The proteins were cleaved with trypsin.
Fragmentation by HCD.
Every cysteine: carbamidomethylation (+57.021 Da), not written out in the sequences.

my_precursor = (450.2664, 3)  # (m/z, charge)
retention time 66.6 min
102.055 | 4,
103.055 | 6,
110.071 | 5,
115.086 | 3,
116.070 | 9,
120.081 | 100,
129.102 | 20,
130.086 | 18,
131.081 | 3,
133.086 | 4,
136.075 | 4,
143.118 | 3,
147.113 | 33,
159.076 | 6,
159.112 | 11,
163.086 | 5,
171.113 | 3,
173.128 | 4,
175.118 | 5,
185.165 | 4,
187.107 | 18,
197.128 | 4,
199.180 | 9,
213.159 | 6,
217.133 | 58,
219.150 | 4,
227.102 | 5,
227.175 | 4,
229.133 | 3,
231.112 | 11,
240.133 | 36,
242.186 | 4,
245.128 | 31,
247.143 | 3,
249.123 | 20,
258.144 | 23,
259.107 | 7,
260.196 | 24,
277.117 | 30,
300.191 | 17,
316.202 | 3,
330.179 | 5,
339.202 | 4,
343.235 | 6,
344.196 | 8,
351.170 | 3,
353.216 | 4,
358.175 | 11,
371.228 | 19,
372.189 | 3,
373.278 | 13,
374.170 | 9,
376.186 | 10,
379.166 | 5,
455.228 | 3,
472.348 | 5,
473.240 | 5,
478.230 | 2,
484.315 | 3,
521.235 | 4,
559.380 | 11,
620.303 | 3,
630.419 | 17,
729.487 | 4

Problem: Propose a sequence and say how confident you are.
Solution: EFVPFVASVLIK, high

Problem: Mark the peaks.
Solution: 147.113: y1, 260.196: y2, 373.278: y3, 472.348: y4, 559.380: y5, 630.419: y6, 729.487: y7, 277.117: b2, 376.186: b3, 473.240: b4, 620.303: b5, 129.102: y1-H2O, 130.086: y1-NH3, 242.186: y2-H2O, 259.107: b2-H2O, 358.175: b3-H2O, 455.228: b4-H2O, 102.055: a1, 249.123: a2, 131.081: internal AS-CO, 143.118: internal VA-CO, 159.076: internal AS, 159.112: internal SV-CO, 171.113: internal VA, 185.165: internal VL-CO, 187.107: internal SV, 197.128: internal VP, 199.180: internal LI-CO, 213.159: internal VL, 217.133: internal PF-CO, 219.150: internal FV-CO, 227.175: internal LI, 240.133: internal VAS-H2O, 245.128: internal PF, 247.143: internal FV, 258.144: internal VAS, 300.191: internal SVL, 344.196: internal FVP, 371.228: internal ASVL, 120.081: immonium F